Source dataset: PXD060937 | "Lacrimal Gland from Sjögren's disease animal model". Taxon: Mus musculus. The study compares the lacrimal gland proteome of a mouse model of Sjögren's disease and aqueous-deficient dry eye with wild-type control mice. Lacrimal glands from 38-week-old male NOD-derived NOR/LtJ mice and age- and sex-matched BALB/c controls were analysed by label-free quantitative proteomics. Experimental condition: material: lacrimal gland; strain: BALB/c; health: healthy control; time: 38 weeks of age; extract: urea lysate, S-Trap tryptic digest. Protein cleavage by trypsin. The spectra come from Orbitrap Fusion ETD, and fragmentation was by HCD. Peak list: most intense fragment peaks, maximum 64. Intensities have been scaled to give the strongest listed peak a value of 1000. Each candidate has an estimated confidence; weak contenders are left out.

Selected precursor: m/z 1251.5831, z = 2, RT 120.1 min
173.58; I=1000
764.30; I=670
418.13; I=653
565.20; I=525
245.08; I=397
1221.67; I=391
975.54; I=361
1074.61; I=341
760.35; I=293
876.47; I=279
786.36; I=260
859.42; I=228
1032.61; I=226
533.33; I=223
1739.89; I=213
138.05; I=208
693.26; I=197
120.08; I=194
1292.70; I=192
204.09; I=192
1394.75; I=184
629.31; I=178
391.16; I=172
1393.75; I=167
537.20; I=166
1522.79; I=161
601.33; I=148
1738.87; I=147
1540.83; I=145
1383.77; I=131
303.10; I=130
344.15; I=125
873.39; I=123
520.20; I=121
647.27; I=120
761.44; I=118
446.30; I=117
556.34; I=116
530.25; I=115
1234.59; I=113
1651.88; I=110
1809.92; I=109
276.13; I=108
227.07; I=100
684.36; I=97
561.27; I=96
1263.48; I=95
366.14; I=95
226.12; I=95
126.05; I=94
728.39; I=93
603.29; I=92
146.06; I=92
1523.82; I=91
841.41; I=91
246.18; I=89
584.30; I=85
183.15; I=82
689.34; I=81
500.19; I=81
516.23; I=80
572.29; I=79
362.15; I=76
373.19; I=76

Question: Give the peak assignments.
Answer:
ion	m/z
b6	764.30
b3	418.13
b4	565.20
ED internal	245.08
y11	1221.67
y9	975.54
y10	1074.61
y8	876.47
y5	533.33
b5	693.26
imm F	120.08
y12	1292.70
y13 iso1	1394.75
DFQ internal	391.16
y13	1393.75
a4	537.20
y14	1522.79
y16	1738.87
b2	303.10
VDE internal	344.15
EDFQ internal	520.20
y7	761.44
y4	446.30
y17	1809.92
FQ internal	276.13
ED-18 internal	227.07
b11-18	1263.48
a1	146.06
y2	246.18

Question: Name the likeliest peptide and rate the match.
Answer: (ac)-MEDFQASEETAFVVDEVSSIVK
P(correct): 99%
Other possibilities: none found

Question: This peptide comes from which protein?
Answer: Dynein light chain Tctex-type 1 (Dynlt1, P51807), residues 1 to 22 (not unique: other genes encoding it, 3).

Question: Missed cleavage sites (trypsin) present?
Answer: No missed cleavages.